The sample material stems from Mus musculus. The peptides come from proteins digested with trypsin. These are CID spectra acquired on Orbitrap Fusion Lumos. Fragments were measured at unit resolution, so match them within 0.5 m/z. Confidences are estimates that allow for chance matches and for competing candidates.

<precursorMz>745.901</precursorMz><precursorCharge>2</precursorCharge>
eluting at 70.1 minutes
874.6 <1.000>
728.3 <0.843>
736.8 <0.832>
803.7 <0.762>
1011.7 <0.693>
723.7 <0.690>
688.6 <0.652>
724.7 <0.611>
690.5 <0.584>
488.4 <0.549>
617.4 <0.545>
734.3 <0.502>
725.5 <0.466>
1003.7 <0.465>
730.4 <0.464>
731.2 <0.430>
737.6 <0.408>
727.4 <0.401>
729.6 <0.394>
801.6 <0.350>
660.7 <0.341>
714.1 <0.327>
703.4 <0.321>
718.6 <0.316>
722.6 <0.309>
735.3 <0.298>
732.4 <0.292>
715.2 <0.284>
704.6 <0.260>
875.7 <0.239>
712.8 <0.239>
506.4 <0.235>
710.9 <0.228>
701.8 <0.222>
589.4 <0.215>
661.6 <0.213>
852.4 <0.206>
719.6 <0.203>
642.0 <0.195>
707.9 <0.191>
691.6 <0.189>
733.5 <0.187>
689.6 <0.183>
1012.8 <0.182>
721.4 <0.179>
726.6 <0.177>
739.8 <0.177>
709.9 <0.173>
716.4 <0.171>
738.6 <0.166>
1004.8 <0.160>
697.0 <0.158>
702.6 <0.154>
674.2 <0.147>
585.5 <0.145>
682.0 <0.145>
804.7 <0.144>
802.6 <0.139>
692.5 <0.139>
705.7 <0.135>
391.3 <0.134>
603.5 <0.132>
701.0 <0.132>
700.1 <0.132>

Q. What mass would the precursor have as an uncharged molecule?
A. First m/z − 1.00728, then × 2: 1489.787 Da.

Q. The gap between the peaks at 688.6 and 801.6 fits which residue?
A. Difference 113.0, in line with leucine or isoleucine (L/I) (residue mass 113.1).

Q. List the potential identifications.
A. (-17.03)-QPLSAHALSDLLSR
Est. probability: 99%

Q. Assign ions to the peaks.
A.
874.6 y(8)
736.8 p-H2O++
803.7 y(7)
1011.7 y(9)
688.6 b(7)
690.5 y(6)
488.4 y(4)
617.4 b(6)
1003.7 b(10)
801.6 b(8)
875.7 y(8) M+1
589.4 a(6)
642.0 y(12)++
691.6 y(6) M+1
689.6 b(7) M+1
1012.8 y(9) M+1
1004.8 b(10) M+1
585.5 y(5)-H2O or y(11)++
804.7 y(7) M+1
802.6 b(8) M+1
391.3 b(4)-H2O
603.5 y(5)